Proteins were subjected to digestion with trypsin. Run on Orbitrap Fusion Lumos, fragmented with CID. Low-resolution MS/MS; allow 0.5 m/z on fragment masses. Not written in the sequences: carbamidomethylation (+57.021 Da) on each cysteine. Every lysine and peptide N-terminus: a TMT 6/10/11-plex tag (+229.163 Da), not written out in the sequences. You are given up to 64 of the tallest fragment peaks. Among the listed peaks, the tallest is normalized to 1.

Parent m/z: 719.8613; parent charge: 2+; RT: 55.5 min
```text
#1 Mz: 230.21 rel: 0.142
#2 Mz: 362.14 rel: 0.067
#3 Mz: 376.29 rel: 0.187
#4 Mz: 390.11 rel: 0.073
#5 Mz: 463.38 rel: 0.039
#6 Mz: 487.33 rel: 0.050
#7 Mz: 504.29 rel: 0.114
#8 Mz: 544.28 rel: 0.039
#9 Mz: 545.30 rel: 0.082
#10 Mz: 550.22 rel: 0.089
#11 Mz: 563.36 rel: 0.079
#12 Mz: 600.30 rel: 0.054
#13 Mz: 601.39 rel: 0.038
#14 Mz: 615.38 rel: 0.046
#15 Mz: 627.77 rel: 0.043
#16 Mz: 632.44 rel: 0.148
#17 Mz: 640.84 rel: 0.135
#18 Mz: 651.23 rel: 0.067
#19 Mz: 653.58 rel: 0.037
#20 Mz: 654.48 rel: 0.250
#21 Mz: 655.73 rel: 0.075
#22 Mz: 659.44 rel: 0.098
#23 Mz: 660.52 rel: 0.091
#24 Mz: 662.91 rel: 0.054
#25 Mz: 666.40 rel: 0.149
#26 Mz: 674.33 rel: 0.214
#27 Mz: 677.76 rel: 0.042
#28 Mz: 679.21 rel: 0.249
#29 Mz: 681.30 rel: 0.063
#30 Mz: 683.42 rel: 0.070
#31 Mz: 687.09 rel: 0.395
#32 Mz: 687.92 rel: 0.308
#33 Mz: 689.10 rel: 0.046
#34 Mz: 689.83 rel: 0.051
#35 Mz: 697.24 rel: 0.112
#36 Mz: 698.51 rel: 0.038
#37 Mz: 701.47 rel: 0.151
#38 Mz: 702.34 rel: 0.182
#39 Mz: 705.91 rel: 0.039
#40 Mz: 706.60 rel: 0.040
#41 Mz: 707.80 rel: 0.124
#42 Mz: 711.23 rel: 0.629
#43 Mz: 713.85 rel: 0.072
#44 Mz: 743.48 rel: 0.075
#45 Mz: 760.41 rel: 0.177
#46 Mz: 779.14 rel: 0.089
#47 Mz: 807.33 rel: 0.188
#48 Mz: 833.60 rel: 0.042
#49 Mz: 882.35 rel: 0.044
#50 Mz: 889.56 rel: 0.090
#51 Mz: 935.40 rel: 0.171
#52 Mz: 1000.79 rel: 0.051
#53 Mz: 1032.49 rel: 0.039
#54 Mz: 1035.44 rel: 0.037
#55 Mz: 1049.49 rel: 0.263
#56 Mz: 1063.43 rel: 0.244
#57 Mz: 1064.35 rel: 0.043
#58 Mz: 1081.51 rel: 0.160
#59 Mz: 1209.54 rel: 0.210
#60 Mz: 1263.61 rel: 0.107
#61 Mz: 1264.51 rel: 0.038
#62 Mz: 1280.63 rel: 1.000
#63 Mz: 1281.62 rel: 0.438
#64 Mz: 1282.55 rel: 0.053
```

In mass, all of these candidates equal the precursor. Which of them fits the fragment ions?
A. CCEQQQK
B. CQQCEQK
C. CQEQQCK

Choice A, CCEQQQK.

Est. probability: 99%
Fragment assignments:
m/z 362.14: a1
m/z 376.29: y1
m/z 390.11: b1
m/z 487.33: y2-NH3
m/z 504.29: y2
m/z 550.22: b2
m/z 615.38: y3-NH3
m/z 632.44: y3
m/z 651.23: a3
m/z 679.21: b3
m/z 711.23: precursor-H2O 2+
m/z 743.48: y4-NH3
m/z 760.41: y4
m/z 807.33: b4
m/z 889.56: y5
m/z 935.40: b5
m/z 1032.49: y6-NH3
m/z 1035.44: a6
m/z 1049.49: y6
m/z 1063.43: b6
m/z 1064.35: b6 iso1